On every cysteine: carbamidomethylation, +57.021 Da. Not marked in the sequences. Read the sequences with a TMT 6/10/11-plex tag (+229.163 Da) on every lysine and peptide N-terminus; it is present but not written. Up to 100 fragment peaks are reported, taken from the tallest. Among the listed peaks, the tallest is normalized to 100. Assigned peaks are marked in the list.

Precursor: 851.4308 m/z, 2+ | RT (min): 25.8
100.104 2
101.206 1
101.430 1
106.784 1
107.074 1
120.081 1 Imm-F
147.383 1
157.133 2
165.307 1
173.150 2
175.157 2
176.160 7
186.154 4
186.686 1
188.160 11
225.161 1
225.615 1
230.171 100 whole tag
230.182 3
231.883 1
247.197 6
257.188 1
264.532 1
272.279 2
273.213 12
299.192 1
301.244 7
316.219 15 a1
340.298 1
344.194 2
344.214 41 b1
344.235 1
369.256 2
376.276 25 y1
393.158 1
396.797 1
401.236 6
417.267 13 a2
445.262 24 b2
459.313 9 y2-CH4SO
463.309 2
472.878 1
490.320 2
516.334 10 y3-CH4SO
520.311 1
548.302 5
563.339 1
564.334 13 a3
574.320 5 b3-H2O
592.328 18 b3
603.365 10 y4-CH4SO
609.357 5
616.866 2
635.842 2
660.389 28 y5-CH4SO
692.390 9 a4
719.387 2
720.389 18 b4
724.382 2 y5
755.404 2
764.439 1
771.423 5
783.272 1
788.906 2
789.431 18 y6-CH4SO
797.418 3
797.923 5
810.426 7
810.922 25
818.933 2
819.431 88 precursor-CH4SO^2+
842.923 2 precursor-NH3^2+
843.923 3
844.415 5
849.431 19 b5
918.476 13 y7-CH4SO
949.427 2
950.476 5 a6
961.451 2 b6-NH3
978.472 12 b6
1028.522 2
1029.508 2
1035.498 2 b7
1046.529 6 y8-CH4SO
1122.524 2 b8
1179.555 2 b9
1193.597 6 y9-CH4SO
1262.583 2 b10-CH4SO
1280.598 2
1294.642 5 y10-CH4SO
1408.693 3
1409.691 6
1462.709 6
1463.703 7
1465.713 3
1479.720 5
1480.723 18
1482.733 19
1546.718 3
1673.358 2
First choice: NTFQEEGSGM(ox)K
Estimated confidence: near certain, 99%
Modified residues: oxidation on M10 | Molecular formula: C66[13C]8H118N16[15N]2O25S | Calculated mass: 1700.8445 Da | Precursor error: +1.5 ppm | Bond coverage: 10 of 10 | Neutral mass: 1700.847 Da | Order taken from the database: none

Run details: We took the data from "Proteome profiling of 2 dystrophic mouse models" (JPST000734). Organism: Mus musculus. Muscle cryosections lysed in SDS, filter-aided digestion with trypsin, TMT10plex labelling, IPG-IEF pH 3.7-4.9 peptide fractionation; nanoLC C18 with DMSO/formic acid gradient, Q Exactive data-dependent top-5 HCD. Sample conditions: strain: C57BL/6 background; material: tibialis anterior muscle; health: mixed: healthy and Duchenne muscular dystrophy models; time: 16 weeks of age; multiplexed genotypes: wild type, mdx, mdx52 (3 mice each); fraction: IEF fraction 54. Proteolysis: trypsin. For these measurements the instrument was Q Exactive and fragmentation was done by HCD.